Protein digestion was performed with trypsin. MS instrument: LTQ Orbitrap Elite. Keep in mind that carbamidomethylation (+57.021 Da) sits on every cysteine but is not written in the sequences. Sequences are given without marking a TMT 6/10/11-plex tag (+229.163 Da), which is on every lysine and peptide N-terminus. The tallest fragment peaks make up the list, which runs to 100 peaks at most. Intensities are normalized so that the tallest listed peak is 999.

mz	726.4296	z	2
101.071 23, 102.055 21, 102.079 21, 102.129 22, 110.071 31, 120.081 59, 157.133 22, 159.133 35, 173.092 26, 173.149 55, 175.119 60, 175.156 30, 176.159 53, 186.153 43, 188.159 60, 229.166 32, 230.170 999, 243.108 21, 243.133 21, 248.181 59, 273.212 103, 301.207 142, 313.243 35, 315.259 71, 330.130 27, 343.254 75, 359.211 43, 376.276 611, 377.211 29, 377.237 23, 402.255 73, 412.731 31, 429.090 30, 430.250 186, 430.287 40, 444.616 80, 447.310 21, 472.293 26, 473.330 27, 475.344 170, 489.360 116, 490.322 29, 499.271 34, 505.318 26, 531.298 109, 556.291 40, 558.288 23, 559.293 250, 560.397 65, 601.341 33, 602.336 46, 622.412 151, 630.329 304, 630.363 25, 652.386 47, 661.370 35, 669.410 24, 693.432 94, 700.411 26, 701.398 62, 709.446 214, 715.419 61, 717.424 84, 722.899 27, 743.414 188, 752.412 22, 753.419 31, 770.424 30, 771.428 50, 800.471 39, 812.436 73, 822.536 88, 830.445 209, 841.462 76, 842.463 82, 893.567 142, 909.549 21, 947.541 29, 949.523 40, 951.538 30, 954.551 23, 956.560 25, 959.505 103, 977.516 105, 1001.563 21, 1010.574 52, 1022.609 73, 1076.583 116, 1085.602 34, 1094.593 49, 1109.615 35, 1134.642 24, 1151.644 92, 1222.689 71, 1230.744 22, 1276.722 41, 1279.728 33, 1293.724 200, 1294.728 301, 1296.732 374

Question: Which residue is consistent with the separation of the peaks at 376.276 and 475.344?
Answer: The step is 99.068; valine (V) has residue mass 99.068 and matches it.

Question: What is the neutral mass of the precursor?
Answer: 1450.845 Da, calculated as (m/z − 1.00728) × 2.

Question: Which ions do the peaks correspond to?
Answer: {"376.276": "y1 +K", "475.344": "y2 +V", "622.412": "y3 +F", "709.446": "y4 +S", "822.536": "y5 +L", "893.567": "y6 +A", "1022.609": "y7 +E", "1151.644": "y8 +E", "301.207": "b1 +A", "430.250": "b2 +E", "559.293": "b3 +E", "630.329": "b4 +A", "743.414": "b5 +L", "830.445": "b6 +S", "977.516": "b7 +F", "1076.583": "b8 +V", "812.436": "b6-18", "959.505": "b7-18", "273.212": "a1", "402.255": "a2", "531.298": "a3", "602.336": "a4", "715.419": "a5", "949.523": "a7", "717.424": "parent-18(2+)", "330.130": "int. EEA", "102.055": "imm(E)", "120.081": "imm(F)", "230.170": "tag ion"}

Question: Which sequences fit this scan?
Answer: AEEALSFVK
Assignment confidence: very high, 99%

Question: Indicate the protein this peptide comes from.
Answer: FUN14 domain-containing protein 2 (Fundc2, D3ZAQ0), residues 219 to 227.

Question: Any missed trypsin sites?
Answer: No missed sites.

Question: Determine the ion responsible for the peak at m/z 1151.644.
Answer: The ion observed at m/z 1151.644 is y8. It represents the last 8 residues (EEALSFVK), charge 1+.

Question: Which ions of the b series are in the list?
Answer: b1, b2, b3, b4, b5, b6, b7 and b8.